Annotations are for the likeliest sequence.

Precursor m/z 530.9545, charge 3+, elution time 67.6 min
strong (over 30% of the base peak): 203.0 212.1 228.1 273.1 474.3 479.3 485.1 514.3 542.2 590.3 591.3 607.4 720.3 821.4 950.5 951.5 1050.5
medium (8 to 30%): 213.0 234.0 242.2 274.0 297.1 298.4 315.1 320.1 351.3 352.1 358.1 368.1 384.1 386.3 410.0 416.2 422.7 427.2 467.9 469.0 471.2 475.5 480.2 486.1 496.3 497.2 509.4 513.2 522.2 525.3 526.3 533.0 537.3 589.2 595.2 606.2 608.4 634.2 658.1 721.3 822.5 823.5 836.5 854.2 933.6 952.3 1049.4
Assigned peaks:
y3 351.3
y5 479.3
y6 607.4
y7 720.3
y8 821.4
y9 950.5
b3 228.1
b4 315.1
b6 542.2
y6-NH3 590.3
b4-H2O 297.1
y5 isotope 480.2
y6 isotope 608.4
y7 isotope 721.3
y8 isotope 822.5
y9 isotope 951.5
Assignment: GVASNLVETIQGAGFK
Estimated probability: 99%
Mods: none | Theoretical neutral mass: 1589.8413 Da | Explained intensity: 39% | Neutral mass: 1589.842 Da | Residues the ladder does not order: G1-A3, N5-L6, G12-A13, G14-K16

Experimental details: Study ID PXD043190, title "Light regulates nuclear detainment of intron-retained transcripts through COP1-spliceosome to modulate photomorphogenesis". Sampled organism(s): Arabidopsis thaliana. Recorded for this sample: genotype: DCS5 overexpression (YFP tag); treatment: immunoprecipitation bait DCS5 (YFP tag). The enzyme used for digestion was trypsin. The mass spectrometer used was Orbitrap Fusion, with HCD as the fragmentation method. Expect fragment mass errors of up to 0.5 m/z.